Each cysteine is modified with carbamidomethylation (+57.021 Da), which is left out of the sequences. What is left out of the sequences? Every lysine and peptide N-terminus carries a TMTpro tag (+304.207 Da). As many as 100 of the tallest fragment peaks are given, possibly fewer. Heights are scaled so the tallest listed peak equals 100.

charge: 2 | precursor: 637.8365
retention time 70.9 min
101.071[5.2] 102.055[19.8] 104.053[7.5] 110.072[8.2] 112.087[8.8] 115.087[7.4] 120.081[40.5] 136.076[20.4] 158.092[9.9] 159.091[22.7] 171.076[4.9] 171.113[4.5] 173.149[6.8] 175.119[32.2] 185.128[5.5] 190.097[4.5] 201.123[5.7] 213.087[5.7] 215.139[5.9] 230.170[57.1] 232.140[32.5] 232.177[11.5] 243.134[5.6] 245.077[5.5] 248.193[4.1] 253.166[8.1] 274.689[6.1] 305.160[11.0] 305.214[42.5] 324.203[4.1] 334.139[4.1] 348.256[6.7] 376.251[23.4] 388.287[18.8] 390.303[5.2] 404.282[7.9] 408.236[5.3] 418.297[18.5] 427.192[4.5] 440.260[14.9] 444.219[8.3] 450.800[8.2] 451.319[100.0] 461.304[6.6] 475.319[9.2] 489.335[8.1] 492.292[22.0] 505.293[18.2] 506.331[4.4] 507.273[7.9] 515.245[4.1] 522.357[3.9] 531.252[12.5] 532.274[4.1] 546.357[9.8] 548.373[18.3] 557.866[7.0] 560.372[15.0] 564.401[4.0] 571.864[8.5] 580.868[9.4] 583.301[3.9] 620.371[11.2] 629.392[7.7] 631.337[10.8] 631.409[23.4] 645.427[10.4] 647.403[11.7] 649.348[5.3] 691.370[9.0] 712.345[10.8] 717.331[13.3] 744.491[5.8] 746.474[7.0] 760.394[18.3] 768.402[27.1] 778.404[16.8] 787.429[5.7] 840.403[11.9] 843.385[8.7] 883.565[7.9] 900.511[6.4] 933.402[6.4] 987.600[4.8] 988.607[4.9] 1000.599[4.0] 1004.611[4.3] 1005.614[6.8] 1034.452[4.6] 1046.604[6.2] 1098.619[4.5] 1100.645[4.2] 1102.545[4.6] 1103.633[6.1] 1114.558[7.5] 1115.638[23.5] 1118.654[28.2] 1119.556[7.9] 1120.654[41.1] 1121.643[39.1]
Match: SDFEGIFR - 90%
Formula: C52[13C]7H88N12[15N]2O17
Calculated monoisotopic mass: 1273.6627 Da
Precursor mass error: -3.4 ppm
Explained intensity: 19%
Precursor neutral mass: 1273.658 Da
Order taken from the database: S1-D2, F3-E4, I6-F7
Peak identities: y1 at 175.119 | y4 at 492.292 | y6 at 768.402 | b2 at 507.273 | b5 at 840.403 | y1-NH3 at 158.092 | y2-NH3 at 305.160 | immonium E at 102.055 | immonium R-NH3 at 112.087 | immonium F at 120.081 | whole tag at 305.214
Apparently also in the isolation window: AEWSVTSEWSPDGR, 3+, precursor 637.64. Ions: y2 at 232.140 | y4 at 444.219 | b2 at 505.293 | y5 at 531.252 | b3 at 691.370 | y6 at 717.331 | b4 at 778.404 | y8 at 933.402 | y9 at 1034.452

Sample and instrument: The sample was taken from Arabidopsis thaliana. Experimental condition: material: seedlings; medium: MS solid medium. Enzyme: trypsin. Fragmentation was carried out by HCD, with Q Exactive HF as the instrument.